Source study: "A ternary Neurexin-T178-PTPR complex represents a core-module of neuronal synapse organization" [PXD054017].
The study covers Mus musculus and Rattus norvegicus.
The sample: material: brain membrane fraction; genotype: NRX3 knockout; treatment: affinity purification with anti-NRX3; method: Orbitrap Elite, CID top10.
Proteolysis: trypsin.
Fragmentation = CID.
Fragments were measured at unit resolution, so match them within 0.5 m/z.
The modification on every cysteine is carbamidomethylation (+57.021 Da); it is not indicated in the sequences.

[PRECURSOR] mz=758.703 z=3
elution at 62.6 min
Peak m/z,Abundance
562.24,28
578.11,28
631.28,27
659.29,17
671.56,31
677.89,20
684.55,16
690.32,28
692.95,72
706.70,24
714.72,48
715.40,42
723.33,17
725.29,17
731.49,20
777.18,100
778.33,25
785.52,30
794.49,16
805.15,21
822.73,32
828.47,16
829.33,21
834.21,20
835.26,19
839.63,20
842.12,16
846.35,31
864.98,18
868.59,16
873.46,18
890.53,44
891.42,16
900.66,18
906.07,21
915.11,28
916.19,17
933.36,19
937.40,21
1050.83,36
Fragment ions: 777.18 [y6], 692.95 [b12^2], 714.72 [y12^2], 890.53 [y7], 1050.83 [b18^2], 822.73 [y14^2], 671.56 [y11^2], 846.35 [b7], 690.32 [y5], 562.24 [y4], 631.28 [b5], 778.33 [y6 isotope], 829.33 [b7-17], 937.40 [b16^2], 933.36 [b8], 873.46 [y7-17], 891.42 [y7 isotope]
Match: MEQNQSQSPLQLLSQCNIR (confidence 90%)
Formula: C92H156N30O33S2
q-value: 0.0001